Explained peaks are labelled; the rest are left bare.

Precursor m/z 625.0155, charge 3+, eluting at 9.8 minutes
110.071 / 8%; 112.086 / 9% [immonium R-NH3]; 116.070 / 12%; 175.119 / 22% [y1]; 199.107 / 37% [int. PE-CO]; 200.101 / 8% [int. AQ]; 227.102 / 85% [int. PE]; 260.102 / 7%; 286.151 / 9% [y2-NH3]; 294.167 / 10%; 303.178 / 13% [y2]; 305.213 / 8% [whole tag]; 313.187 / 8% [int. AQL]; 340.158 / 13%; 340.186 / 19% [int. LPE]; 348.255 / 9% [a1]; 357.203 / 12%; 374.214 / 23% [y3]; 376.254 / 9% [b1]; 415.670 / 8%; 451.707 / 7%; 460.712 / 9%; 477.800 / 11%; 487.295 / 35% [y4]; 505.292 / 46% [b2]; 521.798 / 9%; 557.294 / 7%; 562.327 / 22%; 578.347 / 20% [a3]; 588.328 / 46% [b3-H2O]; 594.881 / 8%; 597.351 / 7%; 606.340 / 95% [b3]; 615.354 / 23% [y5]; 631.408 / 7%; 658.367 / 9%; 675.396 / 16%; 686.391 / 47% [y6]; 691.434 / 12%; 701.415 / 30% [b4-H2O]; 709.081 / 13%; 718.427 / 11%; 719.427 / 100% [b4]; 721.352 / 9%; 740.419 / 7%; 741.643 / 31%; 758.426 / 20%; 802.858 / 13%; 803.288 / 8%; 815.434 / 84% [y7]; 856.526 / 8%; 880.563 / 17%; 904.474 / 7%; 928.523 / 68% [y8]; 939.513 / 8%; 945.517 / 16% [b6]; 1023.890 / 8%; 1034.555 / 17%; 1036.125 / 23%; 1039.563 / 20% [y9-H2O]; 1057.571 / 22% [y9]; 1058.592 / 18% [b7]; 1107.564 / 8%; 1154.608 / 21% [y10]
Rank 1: (tmtpro)-AETLPEIEAQLAQR (99%)
Monoisotopic mass: 1872.0277 Da
Precursor mass error: -1.6 ppm
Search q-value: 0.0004
Residues the ladder does not order: none

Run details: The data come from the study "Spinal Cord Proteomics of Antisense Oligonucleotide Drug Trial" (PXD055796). Species sampled: Homo sapiens. Experimental condition: run type: fraction series; material: spinal cord tissue; extract: high-pH reversed-phase peptide fraction; fraction: 58. Protein cleavage by trypsin. Fragmentation was carried out by HCD, with Orbitrap Astral as the instrument.